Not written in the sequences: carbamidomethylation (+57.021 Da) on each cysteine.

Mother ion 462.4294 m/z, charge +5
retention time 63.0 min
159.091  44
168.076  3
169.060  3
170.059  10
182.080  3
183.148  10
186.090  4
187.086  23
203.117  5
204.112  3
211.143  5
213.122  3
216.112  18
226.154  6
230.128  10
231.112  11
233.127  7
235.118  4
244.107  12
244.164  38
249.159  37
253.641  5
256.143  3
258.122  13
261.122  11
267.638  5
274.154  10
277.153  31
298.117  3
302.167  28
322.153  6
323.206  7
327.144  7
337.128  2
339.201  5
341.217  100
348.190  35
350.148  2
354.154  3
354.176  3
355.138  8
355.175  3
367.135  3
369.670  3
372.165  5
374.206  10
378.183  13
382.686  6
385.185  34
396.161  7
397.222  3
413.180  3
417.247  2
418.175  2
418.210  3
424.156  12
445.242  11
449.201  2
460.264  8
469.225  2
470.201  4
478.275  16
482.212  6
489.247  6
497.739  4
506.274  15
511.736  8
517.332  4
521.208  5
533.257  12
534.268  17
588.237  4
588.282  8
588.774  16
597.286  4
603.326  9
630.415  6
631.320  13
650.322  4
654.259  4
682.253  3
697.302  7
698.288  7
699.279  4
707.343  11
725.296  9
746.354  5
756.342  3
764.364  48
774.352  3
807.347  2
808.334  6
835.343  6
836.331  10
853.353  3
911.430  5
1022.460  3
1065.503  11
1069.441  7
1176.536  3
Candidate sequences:
#1 YIAWPLQGWQAT[Dehydrated]FGGGDHPPK (probable, 90%)
Modifications: dehydration on T12
Molecular formula: C111H150N28O27
Explained intensity: 62%
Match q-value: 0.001
Order not shown by the fragments: Y1-I2, L6-W9, G16-D17, P20-K21
Fragment annotation: 159.091: Imm-W, 183.148: int PL-CO, 203.117: int T[Dehydrated]F-CO, 211.143: int PL, 216.112: int GW-CO, 226.154: y2-H2O, 230.128: int AW-CO, 231.112: int T[Dehydrated]F, 235.118: int HP, 244.107: int GW, 244.164: y2, 249.159: a2, 258.122: int AW, 277.153: b2, 323.206: y3-H2O, 339.201: int PLQ, 341.217: y3, 348.190: b3, 354.176: y7++, 355.175: int AWP, 367.135: int GGDH, 372.165: int QGW, 382.686: y8++, 397.222: int WPL, 460.264: y4-H2O, 478.275: y4, 497.739: y10++, 506.274: a4, 533.257: y11++, 534.268: b4, 588.282: y12-H2O++, 588.774: y12-NH3++, 597.286: y12++, 603.326: a5, 631.320: b5, 650.322: y6, 707.343: y7, 746.354: y8-H2O, 764.364: y8, 774.352: y15-NH3++, 911.430: y9, 1065.503: y11, 1176.536: y12-NH3

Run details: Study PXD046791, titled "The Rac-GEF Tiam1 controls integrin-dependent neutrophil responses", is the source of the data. Sample organism: Mus musculus. The sample: material: neutrophils; treatment: fMLP; bait GST-Rac1-G15A; extract: GST-Rac1-G15A pull-down, high-pH reversed-phase fractions. Cleaved with trypsin. The instrument in this experiment was Orbitrap Fusion Lumos; ions were fragmented by HCD.